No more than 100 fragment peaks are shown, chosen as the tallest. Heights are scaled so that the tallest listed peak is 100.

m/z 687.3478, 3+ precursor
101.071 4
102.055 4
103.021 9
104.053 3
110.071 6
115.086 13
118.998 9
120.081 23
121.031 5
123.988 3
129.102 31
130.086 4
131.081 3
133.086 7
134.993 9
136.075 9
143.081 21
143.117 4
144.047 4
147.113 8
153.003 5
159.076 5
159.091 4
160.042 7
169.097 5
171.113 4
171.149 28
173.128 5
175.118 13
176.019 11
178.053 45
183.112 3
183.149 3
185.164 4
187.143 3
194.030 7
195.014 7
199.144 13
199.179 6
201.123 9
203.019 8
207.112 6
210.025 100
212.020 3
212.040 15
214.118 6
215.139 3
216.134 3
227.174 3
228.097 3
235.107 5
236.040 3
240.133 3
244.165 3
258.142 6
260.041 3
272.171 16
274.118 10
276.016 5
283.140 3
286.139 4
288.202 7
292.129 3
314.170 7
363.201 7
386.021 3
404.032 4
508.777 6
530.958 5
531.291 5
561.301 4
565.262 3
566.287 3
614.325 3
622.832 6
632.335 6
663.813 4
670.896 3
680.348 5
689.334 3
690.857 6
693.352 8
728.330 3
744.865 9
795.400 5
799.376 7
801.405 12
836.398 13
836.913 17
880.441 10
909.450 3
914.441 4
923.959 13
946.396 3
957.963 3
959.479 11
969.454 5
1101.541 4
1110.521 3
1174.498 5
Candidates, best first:
1. AAASSALEDLDLSREEVQR | 99%
Chemical formula: C84H142N26O34; Matched intensity: 18%; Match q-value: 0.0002; Protein's organism: Mus musculus; Observed mass: 2059.022 Da
Ions assigned:
y1 175.118
y4 531.291
y8^2 508.777
y9^2 566.287
y10^2 622.832
y11^2 680.348
y12^2 744.865
y13^2 801.405
y15^2 880.441
y16^2 923.959
y17^2 959.479
b2 143.081
b3 214.118
y10-17^2 614.325
b4-18 283.140
a2 115.086
Q immonium 101.071
E immonium 102.055

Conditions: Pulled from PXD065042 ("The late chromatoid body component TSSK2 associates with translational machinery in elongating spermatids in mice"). Sample species: Mus musculus. Sample conditions: strain: C57BL/6; material: testis lysate; treatment: anti-TSSK2 immunoprecipitation; extract: co-immunoprecipitation on Protein G beads. The proteins had been digested by trypsin. MS2 spectra: HCD, acquired on Q Exactive HF.